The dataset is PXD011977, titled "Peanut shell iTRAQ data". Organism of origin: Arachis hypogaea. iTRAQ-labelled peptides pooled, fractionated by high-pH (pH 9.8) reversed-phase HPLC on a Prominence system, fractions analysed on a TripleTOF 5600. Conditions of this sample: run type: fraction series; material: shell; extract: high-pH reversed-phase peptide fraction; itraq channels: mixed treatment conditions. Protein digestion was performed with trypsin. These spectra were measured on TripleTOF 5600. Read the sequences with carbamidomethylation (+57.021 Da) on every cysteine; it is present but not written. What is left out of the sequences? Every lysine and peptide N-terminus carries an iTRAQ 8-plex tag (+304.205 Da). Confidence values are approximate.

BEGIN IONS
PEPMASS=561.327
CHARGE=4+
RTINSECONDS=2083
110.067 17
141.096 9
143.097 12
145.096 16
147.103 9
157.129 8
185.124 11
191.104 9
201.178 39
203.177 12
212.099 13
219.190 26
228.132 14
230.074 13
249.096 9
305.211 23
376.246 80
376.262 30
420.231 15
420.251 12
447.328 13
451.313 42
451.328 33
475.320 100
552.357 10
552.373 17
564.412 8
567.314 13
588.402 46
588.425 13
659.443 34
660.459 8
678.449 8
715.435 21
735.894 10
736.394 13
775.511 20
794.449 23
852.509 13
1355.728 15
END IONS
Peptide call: AVIALDGGLFEHYTK
Certainty: very strong
Modified residues: only the fixed ones | Molecular formula: C90[13C]14H164N24[15N]2O28 | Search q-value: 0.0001 | Order taken from the database: G7-H12
Peak labels: 475.320 -> b2, 376.246 -> b1, 588.402 -> b3, 451.313 -> y1, 659.443 -> b4, 305.211 -> whole tag, 715.435 -> y3, 552.373 -> y2, 1355.728 -> y9, 736.394 -> y10(2+)+i, 447.328 -> a2, 735.894 -> y10(2+)